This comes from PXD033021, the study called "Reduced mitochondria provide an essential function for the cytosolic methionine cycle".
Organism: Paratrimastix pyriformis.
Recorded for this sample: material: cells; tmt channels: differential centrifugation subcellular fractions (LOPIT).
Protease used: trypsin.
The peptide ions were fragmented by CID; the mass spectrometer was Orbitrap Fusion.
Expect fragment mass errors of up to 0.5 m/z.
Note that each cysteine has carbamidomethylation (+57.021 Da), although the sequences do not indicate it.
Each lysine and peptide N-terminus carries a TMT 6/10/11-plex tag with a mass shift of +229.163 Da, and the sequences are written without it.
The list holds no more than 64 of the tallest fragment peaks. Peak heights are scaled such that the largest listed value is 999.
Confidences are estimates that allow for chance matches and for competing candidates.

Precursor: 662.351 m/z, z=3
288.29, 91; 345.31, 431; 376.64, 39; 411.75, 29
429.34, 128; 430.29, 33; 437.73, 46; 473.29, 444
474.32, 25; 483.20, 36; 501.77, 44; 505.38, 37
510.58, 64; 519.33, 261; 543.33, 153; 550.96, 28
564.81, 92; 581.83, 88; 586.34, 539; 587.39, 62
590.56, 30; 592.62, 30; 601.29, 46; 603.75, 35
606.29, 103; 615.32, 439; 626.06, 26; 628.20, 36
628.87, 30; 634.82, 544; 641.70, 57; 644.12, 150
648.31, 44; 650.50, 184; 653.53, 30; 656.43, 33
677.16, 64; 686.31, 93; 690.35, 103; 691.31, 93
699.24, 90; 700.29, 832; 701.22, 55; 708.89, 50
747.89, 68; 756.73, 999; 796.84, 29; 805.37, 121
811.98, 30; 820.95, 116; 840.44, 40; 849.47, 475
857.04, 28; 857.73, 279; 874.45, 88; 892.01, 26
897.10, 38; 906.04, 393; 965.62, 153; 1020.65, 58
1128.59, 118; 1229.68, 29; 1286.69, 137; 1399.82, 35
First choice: EAIFDCYTGILQGLR, probability 99%
Modifications: only the fixed ones
Monoisotopic mass: 1984.0291 Da
Bonds covered: 12 of 14
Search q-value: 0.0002
Order not fixed by the main ion series: E1-I3
Labelled peaks: 288.29 [y2 +LR]; 345.31 [y3 +G]; 473.29 [y4 +Q]; 586.34 [y5 +L]; 699.24 [y6 +I]; 857.73 [y8 +TG]; 429.34 [y8^2]; 1020.65 [y9 +Y]; 648.31 [y11^2 +DC]; 543.33 [b3 +EAI]; 690.35 [b4 +F]; 805.37 [b5 +D]; 965.62 [b6 +C]; 1128.59 [b7 +Y]; 564.81 [b7^2]; 1229.68 [b8 +T]; 615.32 [b8^2]; 1286.69 [b9 +G]; 644.12 [b9^2]; 1399.82 [b10 +I]; 700.29 [b10^2]; 820.95 [b12^2 +LQ]; 849.47 [b13^2 +G]; 906.04 [b14^2 +L]; 581.83 [y10-18^2]; 606.29 [b8-18^2]; 634.82 [b9-18^2]; 811.98 [b12-18^2]; 897.10 [b14-18^2]; 756.73 [y7 or b11^2]; 474.32 [y4 iso1]; 587.39 [y5 iso1]